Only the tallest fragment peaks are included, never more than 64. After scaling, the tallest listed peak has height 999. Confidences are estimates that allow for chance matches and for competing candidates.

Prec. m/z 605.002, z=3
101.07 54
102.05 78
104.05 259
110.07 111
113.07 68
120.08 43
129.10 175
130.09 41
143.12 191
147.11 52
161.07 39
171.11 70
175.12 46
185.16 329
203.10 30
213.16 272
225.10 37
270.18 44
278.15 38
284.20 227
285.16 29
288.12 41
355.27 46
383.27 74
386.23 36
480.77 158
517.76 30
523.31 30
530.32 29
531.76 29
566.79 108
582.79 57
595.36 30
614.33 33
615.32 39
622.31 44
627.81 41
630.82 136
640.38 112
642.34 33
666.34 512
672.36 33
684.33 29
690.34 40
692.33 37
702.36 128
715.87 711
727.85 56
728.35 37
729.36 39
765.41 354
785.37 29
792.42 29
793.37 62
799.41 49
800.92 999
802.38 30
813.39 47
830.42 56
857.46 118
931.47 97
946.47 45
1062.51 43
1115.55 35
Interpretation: VLAVVAQGDTLSEARQR
Confidence: very strong
Backbone bonds with an ion: 10 of 16
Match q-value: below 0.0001
From protein: Phosphoribosylamine--glycine ligase (purD, B2UN65)
Measured neutral mass: 1811.984 Da
Stretches of unproven order: G8-D9, T10-E13, A14-Q16
Peak annotations:
101.07: imm. Q
102.05: imm. E
143.12: internal AV-28
171.11: internal AV
175.12: y1
185.16: a2
213.16: b2
270.18: internal AVV
284.20: b3
288.12: internal SEA
355.27: a4
383.27: b4
480.77: y8^2
530.32: y4
566.79: y10^2
622.31: y11-17^2
630.82: y11^2
666.34: y12^2
715.87: y13^2
729.36: y6-17
765.41: y14^2
792.42: y15-17^2
800.92: y15^2
857.46: y16^2
1115.55: y10-17

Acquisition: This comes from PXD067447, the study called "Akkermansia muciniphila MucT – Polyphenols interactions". Species of origin: Akkermansia muciniphila ATCC BAA-835. Conditions of this sample: strain: MucT (ATCC BAA-835); material: cells; medium: basal medium; treatment: vehicle control; time: 21 h. Proteins were proteolysed with trypsin. Fragmentation: HCD; instrument: Orbitrap Exploris 480.